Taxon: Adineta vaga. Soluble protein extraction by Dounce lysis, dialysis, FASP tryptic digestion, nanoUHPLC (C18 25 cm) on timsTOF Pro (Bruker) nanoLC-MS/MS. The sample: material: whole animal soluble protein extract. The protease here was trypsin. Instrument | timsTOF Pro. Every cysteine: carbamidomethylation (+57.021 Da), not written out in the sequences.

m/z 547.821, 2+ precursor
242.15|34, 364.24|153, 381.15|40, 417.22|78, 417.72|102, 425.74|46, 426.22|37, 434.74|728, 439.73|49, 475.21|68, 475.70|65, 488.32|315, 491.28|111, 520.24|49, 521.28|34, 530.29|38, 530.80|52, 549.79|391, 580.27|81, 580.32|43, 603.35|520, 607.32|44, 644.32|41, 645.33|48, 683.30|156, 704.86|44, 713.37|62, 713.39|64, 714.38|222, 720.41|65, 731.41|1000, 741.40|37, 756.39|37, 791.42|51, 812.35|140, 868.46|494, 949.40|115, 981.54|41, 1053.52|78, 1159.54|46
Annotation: 488.32 [y(4)] | 603.35 [y(5)] | 731.41 [y(6)] | 868.46 [y(7)] | 434.74 [y(7) 2+] | 981.54 [y(8)] | 491.28 [y(8) 2+] | 364.24 [b(3)] | 607.32 [b(5)] | 720.41 [b(6)] | 713.39 [y(6)-H2O] | 714.38 [y(6)-NH3] | 425.74 [y(7)-H2O 2+] | 426.22 [y(7)-NH3 2+] | 381.15 [int HQD]
Candidate sequences:
1) LLHQDLISR - 99%
Chemical formula: C48H83N15O14 | Theoretical neutral mass: 1093.6244 Da | Matched intensity: 67% | Observed mass: 1093.627 Da